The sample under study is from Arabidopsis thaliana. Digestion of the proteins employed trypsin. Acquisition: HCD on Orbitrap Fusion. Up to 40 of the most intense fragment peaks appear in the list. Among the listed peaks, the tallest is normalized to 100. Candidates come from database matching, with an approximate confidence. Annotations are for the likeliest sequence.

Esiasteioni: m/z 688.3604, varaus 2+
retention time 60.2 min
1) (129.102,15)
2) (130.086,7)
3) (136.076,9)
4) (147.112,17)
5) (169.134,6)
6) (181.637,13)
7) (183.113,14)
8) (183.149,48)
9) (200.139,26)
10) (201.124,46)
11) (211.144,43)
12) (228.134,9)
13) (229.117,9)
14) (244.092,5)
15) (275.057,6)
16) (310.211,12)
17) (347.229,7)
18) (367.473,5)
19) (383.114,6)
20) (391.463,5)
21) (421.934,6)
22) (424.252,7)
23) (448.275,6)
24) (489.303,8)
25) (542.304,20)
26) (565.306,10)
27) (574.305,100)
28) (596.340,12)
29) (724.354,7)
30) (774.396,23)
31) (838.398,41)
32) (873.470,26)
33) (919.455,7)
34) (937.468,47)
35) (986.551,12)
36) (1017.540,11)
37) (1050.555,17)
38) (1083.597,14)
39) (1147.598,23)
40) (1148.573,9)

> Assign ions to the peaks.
{"y1 +K": 147.112, "y3 +SL": 347.229, "y4 +T": 448.275, "y6 +M(+15.99)E": 724.354, "y7 +N": 838.398, "y8 +V": 937.468, "y9 +L": 1050.555, "y10 +P": 1147.598, "y10(2+)": 574.305, "b2 +EV": 229.117, "y1-18": 129.102, "y1-17": 130.086, "y7-64": 774.396, "y8-64": 873.470, "y8-18": 919.455, "y9-64": 986.551, "y10-64": 1083.597, "y10-64(2+)": 542.304, "y10-18(2+)": 565.306, "a2": 201.124, "int PL-28": 183.149, "int PL": 211.144, "int VPL": 310.211, "int PLVN": 424.252}

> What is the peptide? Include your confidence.
  EVPLVNM(+15.99)ETSLK (near certain)

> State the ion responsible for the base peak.
m/z 574.305 is y10(2+): the last 10 residues (PLVNMETSLK), charge 2+.

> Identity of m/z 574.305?
m/z 574.305 is identified as y10(2+), representing the last 10 residues (PLVNMETSLK), charge 2+.

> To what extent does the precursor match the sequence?
Calc. m/z 688.3605, error -0.2 ppm.